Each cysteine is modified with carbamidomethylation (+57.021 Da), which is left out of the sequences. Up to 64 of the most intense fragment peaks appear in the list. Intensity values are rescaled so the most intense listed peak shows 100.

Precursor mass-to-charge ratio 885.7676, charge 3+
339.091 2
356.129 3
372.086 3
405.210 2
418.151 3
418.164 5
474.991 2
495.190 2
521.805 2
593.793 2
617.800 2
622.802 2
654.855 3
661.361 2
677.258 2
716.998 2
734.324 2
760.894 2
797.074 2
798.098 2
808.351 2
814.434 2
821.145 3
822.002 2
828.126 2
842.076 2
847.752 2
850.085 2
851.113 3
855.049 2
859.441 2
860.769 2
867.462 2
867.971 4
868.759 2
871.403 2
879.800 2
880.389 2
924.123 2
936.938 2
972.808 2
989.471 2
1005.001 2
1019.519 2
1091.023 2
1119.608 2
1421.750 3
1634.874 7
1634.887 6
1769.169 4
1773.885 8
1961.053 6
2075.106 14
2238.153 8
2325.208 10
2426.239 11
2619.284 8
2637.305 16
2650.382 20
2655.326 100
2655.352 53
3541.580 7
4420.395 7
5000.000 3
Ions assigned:
mz,ion
2655.326,precursor
2075.106,y18
2426.239,y21
2325.208,y20
2238.153,y19
1634.874,y14
1961.053,y17
1421.750,y12
418.151,b5
521.805,y9++
677.258,b7-H2O
867.462,y15++
814.434,y7-H2O
760.894,y13++
Leading candidate: GGDTSYNNLVNVTDYPLSKNEINK
ID confidence: 0.90
Modified residues: none | Intensity explained: 44% | Bonds covered: 10 of 23 | Precursor neutral mass: 2654.281 Da

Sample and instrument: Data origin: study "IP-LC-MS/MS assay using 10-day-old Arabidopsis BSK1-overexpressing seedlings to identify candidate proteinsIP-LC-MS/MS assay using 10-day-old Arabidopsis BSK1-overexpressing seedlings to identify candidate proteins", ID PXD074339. Sample: Arabidopsis thaliana. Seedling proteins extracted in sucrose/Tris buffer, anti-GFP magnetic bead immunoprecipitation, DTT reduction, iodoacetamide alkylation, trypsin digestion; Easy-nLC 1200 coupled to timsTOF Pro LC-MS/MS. Conditions of this sample: material: seedlings; time: 10 days; extract: anti-GFP immunoprecipitation. Peptides were produced with trypsin as the protease. Precursors were fragmented using CID; instrument: timsTOF Pro.